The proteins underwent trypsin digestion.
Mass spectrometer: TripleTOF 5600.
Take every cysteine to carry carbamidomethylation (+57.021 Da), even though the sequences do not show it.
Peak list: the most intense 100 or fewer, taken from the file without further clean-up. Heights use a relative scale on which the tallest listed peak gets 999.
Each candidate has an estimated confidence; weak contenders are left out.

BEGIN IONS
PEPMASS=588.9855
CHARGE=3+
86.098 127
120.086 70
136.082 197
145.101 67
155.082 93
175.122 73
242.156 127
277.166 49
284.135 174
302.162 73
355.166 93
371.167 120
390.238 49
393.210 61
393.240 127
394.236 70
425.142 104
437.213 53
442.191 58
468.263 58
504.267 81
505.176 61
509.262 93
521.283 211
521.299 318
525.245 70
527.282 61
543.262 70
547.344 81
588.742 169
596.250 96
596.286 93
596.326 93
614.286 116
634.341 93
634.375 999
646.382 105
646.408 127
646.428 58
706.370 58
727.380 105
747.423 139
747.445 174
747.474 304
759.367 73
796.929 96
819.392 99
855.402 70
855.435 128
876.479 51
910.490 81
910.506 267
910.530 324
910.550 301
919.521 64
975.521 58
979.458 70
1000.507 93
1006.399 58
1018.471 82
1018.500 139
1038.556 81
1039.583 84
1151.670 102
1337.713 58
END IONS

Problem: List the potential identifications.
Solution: ATSPADALQYLLQFAR (prob. 99%)

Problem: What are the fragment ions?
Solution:
- y1, 175.122
- y4, 521.283
- y5, 634.375
- y6, 747.445
- y7, 910.506
- y8, 1038.556
- y9, 1151.670
- y11, 1337.713
- y14^2, 796.929
- b7, 614.286
- b9, 855.435
- b10, 1018.471
- y4-NH3, 504.267
- b2-H2O, 155.082
- YLL internal, 390.238
- imm(L/I), 86.098